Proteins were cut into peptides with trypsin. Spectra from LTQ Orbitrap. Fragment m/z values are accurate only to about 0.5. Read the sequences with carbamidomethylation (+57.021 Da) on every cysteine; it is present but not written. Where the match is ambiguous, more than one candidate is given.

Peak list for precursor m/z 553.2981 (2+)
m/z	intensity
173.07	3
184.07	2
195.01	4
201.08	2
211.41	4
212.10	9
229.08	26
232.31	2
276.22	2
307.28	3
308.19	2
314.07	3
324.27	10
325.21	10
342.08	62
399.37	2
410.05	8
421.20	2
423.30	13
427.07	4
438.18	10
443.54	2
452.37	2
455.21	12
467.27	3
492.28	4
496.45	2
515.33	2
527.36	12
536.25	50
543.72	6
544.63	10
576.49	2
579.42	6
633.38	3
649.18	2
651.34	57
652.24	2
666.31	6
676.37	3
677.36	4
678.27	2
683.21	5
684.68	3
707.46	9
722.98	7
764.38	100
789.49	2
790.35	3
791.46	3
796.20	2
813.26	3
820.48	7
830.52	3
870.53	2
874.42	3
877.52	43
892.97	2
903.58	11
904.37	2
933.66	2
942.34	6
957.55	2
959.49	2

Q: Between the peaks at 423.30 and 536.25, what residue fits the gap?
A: The spacing comes out at 112.95. That corresponds to leucine or isoleucine (L/I), residue mass 113.08.

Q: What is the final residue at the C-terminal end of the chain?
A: That is lysine (K).

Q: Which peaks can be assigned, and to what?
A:
| m/z | ion |
|---|---|
| 201.08 | a2 |
| 212.10 | b2-NH3 |
| 229.08 | b2 |
| 276.22 | y2 |
| 314.07 | a3 |
| 324.27 | b3-H2O |
| 325.21 | b3-NH3 |
| 342.08 | b3 |
| 423.30 | y3 |
| 438.18 | b4-NH3 |
| 455.21 | b4 |
| 536.25 | y4 |
| 633.38 | y5-H2O |
| 651.34 | y5 |
| 652.24 | y5 13C |
| 666.31 | b6-NH3 |
| 764.38 | y6 |
| 830.52 | b7 |
| 877.52 | y7 |
| 942.34 | b8-NH3 |
| 959.49 | b8 |

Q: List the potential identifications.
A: {"NNLIDIFEK": "very high, 99%"}

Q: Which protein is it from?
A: Nuclear matrix constituent protein 1a (NMCP1A, Q0DY81), residues 706 to 714; the same sequence is also encoded elsewhere (other genes: 1).